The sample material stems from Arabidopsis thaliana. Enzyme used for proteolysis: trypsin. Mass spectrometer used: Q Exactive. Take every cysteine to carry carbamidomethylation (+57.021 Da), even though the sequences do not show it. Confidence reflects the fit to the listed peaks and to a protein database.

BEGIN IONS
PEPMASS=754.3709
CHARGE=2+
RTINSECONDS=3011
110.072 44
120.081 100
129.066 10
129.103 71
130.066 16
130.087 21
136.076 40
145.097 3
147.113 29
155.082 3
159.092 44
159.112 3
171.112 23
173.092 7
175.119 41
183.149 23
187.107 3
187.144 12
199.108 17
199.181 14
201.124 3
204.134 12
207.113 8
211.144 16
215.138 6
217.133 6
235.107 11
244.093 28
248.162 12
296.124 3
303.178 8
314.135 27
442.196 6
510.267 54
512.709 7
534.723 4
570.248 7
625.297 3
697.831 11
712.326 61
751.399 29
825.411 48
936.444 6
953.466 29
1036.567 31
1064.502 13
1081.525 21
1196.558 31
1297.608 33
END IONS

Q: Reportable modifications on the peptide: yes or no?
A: No, none to report.

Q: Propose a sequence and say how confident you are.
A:
- LPTDQQISDSFTR	very high, 99%

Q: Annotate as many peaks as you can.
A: [(175.119, "y1 +R"), (510.267, "y4 +SFT"), (625.297, "y5 +D"), (712.326, "y6 +S"), (825.411, "y7 +I"), (953.466, "y8 +Q"), (1081.525, "y9 +Q"), (1196.558, "y10 +D"), (1297.608, "y11 +T"), (697.831, "y12++ +P"), (211.144, "b2 +LP"), (936.444, "y8-NH3"), (1064.502, "y9-NH3"), (183.149, "a2"), (171.112, "internal-PT-CO"), (199.108, "internal-PT"), (201.124, "internal-IS"), (207.113, "internal-SF-CO"), (235.107, "internal-SF"), (244.093, "internal-DQ"), (296.124, "internal-PTD-H2O"), (314.135, "internal-PTD"), (442.196, "internal-PTDQ"), (570.248, "internal-PTDQQ"), (120.081, "F immonium")]

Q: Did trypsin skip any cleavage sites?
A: Zero.

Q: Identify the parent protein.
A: AP-5 complex subunit mu (AP5M, Q8W0Z6), residues 50 to 62; number of other genes with the same peptide: 4.

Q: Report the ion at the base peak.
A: Ion: F immonium. m/z: 120.081. Corresponds to the immonium ion of phenylalanine.